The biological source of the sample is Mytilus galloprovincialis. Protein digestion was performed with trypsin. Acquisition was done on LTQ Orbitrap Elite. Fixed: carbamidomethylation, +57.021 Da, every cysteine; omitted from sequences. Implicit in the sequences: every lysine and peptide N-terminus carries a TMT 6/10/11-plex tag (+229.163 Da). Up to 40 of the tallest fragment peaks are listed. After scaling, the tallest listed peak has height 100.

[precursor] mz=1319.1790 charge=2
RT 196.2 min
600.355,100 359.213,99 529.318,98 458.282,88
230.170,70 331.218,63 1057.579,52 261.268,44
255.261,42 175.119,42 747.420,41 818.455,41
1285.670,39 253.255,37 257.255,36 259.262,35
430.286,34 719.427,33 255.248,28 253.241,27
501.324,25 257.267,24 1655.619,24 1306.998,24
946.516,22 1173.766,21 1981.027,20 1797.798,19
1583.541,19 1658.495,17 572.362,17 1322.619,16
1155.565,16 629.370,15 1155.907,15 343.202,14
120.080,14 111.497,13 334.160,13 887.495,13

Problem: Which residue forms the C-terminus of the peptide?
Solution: That is arginine (R).

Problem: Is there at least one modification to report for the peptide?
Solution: Nope.

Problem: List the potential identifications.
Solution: EVAAFAQFGSDLDQATQNLLNR, probability 99%

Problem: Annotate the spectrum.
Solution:
175.119: y1 +R
629.370: y5
1057.579: y9
1285.670: y11 +LD
359.213: b1 +E
458.282: b2 +V
529.318: b3 +A
600.355: b4 +A
747.420: b5 +F
818.455: b6 +A
946.516: b7 +Q
1155.565: y10-NH3
331.218: a1
430.286: a2
501.324: a3
572.362: a4
719.427: a5
120.080: imm F
230.170: cleaved tag

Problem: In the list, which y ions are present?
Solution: y1, y5, y9 and y11.

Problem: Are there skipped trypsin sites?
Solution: Missed cleavages: none.

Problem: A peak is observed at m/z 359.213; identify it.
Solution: Ion: b1. m/z: 359.213. Corresponds to the first residue (E), charge 1+.

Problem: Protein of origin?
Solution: ATP synthase subunit alpha (MGAL_10B056553, A0A8B6CRC1), residues 440 to 461.